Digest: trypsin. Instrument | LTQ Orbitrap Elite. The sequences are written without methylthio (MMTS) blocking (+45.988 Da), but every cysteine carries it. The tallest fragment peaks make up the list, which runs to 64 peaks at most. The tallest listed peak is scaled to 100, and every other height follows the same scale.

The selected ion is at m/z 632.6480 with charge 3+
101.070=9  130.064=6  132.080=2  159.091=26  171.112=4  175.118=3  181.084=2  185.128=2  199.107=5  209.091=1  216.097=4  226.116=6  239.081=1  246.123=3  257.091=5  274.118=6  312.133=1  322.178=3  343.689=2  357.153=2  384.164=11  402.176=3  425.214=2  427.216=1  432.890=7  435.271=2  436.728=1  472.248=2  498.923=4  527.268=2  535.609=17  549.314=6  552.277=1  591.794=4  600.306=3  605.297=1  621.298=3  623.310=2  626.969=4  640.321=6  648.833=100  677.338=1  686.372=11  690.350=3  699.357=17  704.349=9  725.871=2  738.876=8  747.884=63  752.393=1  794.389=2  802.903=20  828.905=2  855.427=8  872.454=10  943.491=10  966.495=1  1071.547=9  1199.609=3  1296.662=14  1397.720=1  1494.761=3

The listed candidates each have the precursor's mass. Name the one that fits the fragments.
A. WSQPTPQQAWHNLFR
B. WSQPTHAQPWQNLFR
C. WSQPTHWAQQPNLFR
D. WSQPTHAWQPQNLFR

A
For the b and y ions, the match counts are 20 for A, 12 for B, 12 for C and 12 for D.

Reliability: 99%
Ions assigned: 101.07: immonium Q, 159.09: immonium W, 171.11: int PT-CO, 175.12: y1, 199.11: int PT, 216.10: int SQ, 246.12: a2, 274.12: b2, 343.69: y5 2+, 384.16: b3-H2O, 402.18: b3, 425.21: int PQQA, 435.27: y3, 436.73: y6 2+, 472.25: y7 2+, 498.92: y12 3+, 549.31: y4, 552.28: int PTPQQ, 591.79: y9-NH3 2+, 600.31: y9 2+, 623.31: int PTPQQA, 626.97: precursor-NH3 3+, 640.32: y10-NH3 2+, 648.83: y10 2+, 686.37: y5, 690.35: y11-H2O 2+, 699.36: y11 2+, 738.88: y12-H2O 2+, 747.88: y12 2+, 802.90: y13-H2O 2+, 855.43: y14 2+, 872.45: y6, 943.49: y7, 1071.55: y8, 1199.61: y9, 1296.66: y10, 1494.76: y12